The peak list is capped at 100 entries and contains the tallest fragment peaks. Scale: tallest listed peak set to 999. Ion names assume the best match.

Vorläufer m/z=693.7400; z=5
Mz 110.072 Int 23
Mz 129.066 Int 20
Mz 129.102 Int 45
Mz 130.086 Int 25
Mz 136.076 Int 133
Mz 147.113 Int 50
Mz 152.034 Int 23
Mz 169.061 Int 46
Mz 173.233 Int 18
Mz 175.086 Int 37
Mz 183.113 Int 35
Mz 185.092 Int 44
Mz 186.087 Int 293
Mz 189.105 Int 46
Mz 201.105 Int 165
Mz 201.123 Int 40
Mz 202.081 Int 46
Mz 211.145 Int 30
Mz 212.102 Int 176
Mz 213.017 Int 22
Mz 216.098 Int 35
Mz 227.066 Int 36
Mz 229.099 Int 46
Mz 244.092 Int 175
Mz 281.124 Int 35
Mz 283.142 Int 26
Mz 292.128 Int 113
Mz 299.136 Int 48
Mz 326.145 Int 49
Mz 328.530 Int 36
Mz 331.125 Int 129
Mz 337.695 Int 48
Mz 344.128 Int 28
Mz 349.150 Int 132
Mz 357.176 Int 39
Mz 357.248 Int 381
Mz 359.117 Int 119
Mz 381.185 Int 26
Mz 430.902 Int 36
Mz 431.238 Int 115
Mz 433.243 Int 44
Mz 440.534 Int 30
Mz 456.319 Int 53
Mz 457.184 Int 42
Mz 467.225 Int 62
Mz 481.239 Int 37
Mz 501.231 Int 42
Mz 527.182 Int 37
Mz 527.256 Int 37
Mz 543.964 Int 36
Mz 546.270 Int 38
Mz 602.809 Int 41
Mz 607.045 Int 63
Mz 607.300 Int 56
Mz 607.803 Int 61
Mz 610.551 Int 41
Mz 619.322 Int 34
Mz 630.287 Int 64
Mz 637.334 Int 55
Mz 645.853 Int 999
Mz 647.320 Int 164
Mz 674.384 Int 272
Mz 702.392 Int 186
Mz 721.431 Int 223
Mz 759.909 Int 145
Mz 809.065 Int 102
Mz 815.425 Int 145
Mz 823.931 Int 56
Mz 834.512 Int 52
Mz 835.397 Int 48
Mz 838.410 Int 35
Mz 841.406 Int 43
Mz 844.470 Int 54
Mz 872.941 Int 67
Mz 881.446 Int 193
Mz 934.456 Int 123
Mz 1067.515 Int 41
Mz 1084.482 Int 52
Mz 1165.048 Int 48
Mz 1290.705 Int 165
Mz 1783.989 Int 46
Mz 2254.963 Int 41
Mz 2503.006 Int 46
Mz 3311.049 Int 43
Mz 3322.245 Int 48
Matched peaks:
147.113: y1 +K
357.248: y3 +PI
456.319: y4 +V
721.431: y6 +HQ
834.512: y7 +I
1290.705: y11
645.853: y11(2+)
430.902: y11(3+)
702.392: y12(2+) +L
759.909: y13(2+) +D
823.931: y14(2+) +Q
881.446: y15(2+) +D
186.087: b2 +GQ
349.150: b3 +Y
647.320: b6 +QGL
129.102: y1-H2O
130.086: y1-NH3
637.334: y11-NH3(2+)
815.425: y14-NH3(2+)
872.941: y15-NH3(2+)
169.061: b2-NH3
630.287: b6-NH3
619.322: a6
183.113: int(LS-H2O)
201.123: int(LS)
202.081: int(SN)
211.145: int(LP)
212.102: int(PN)
216.098: int(SQ)
244.092: int(QD)
292.128: int(QY)
326.145: int(PNN)
331.125: int(SQD)
357.176: int(LDQ)
359.117: int(DQD)
457.184: int(PNNM)
110.072: imm(H)
136.076: imm(Y)
Candidates, best first:
1) GQYQGLSQDPN[Deamidated]SLSNLDQDLPNNMIHQVPIK [0.30]
2) GQYQGLSQDPNSLSN[Deamidated]LDQDLPNNMIHQVPIK [0.25]
3) GQYQGLSQ[Deamidated]DPNSLSNLDQDLPNNMIHQVPIK [0.15]
4) GQYQGLSQDPNSLSNLDQDLPNNMIHQVPIK with an M+1 precursor [0.10]
Species: Homo sapiens | Measured neutral mass: 3463.664 Da

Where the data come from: Sample from Homo sapiens. Enzymatic digestion was performed using trypsin. How were the ions fragmented? By HCD.